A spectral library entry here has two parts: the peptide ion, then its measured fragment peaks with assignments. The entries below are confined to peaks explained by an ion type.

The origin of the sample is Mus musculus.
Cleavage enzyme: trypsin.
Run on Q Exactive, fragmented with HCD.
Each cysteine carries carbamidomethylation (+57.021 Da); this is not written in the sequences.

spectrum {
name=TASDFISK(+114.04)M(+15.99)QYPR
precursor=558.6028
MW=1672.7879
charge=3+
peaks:
120.081,"71"(immonium F) 136.075,"29"(immonium Y) 145.097,"100"(a2) 159.077,"4"(internal AS) 173.092,"45"(b2)
175.119,"18"(y1) 263.103,"7"(internal DF) 272.171,"52"(y2) 350.133,"31"(internal SDF) 421.171,"6"(internal ASDF)
435.234,"16"(y3) 520.253,"17"(y7 2+) 563.290,"17"(y4) 646.327,"6"(y5-CH4SO) 650.328,"6"(y9 2+)
710.331,"18"(y5) 952.475,"7"(y6) 975.494,"22"(y7-CH4SO) 1039.494,"36"(y7)
}
Assignment confidence: 99%

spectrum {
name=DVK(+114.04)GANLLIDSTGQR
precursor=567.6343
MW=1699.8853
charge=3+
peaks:
175.119,"13"(y1) 187.108,"25"(a2) 199.180,"13"(internal LL-CO) 200.140,"3"(internal NL-CO) 201.122,"3"(internal ID-CO)
215.101,"3"(b2) 227.175,"5"(internal LL) 228.133,"4"(internal NL) 229.117,"10"(internal ID) 286.151,"3"(y2-NH3)
303.177,"3"(y2) 360.198,"14"(y3) 371.202,"4"(internal K(+114.04)GA) 406.717,"3"(b7 2+) 457.240,"13"(b3)
461.246,"11"(y4) 485.246,"5"(internal K(+114.04)GAN) 548.278,"57"(y5) 645.293,"5"(y6-H2O) 646.282,"3"(y6-NH3)
663.303,"100"(y6) 682.316,"4"(b6-NH3) 699.337,"21"(b6) 758.378,"6"(y7-H2O) 776.388,"94"(y7)
795.399,"14"(b7-NH3) 812.423,"35"(b7) 889.475,"10"(y8) 908.482,"3"(b8-NH3) 925.505,"14"(b8)
}
Assignment confidence: 99%

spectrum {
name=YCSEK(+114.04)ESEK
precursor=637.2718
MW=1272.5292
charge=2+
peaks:
129.102,"9"(y1-H2O) 136.076,"100"(immonium Y) 147.112,"6"(y1) 296.107,"8"(a2) 324.101,"25"(b2)
363.189,"8"(y3) 492.231,"7"(y4) 555.739,"29"(y8 2+) 734.359,"12"(y5) 863.407,"9"(y6)
950.439,"86"(y7) 1110.462,"19"(y8)
}
Assignment confidence: 99%

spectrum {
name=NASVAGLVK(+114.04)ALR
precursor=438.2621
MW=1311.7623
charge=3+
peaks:
112.088,"3"(immonium R-NH3) 141.066,"33"(internal AS-H2O) 143.118,"13"(internal VA-CO) 158.092,"100"(a2) 159.077,"3"(internal AS)
159.113,"58"(internal SV-CO) 169.061,"5"(b2-NH3) 171.113,"12"(internal VA) 175.119,"43"(y1) 186.087,"46"(b2)
187.107,"35"(internal SV) 228.134,"4"(internal VAG) 240.134,"17"(internal ASV-H2O) 242.151,"16"(internal AGL) 255.108,"12"(b3-H2O)
256.091,"3"(b3-NH3) 258.145,"5"(internal ASV) 288.202,"30"(y2) 301.192,"20"(y4 2+) 314.182,"3"(internal K(+114.04)A)
315.168,"5"(internal SVAG) 341.218,"10"(internal VAGL) 350.725,"40"(y5 2+) 354.179,"9"(b4-H2O) 359.240,"74"(y3)
407.269,"13"(y6 2+) 435.780,"16"(y7 2+) 471.298,"24"(y8 2+) 595.323,"3"(b7-H2O) 596.302,"3"(b7-NH3)
601.378,"94"(y4) 700.443,"63"(y5) 813.529,"18"(y6) 870.550,"42"(y7) 941.590,"47"(y8)
}
Assignment confidence: 99%

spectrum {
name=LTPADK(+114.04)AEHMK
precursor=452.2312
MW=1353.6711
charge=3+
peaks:
102.055,"14"(immonium E) 104.053,"4"(immonium M) 110.071,"22"(immonium H) 129.102,"34"(y1-H2O) 130.086,"13"(y1-NH3)
141.102,"27"(internal PA-CO) 147.113,"31"(y1) 169.097,"20"(internal PA) 187.144,"89"(a2) 197.128,"11"(b2-H2O)
215.139,"46"(b2) 278.153,"26"(y2) 284.125,"11"(internal PAD) 380.853,"35"(y9 3+) 415.212,"17"(y3)
429.217,"9"(y6 2+) 486.728,"3"(y7 2+) 487.233,"4"(y7 2+ isotope) 522.254,"16"(y8 2+) 544.253,"9"(y4)
570.776,"100"(y9 2+) 615.291,"12"(y5) 726.342,"5"(internal PADK(+114.04)AE) 857.426,"9"(y6) 972.451,"18"(y7)
1043.499,"16"(y8)
}
Assignment confidence: 99%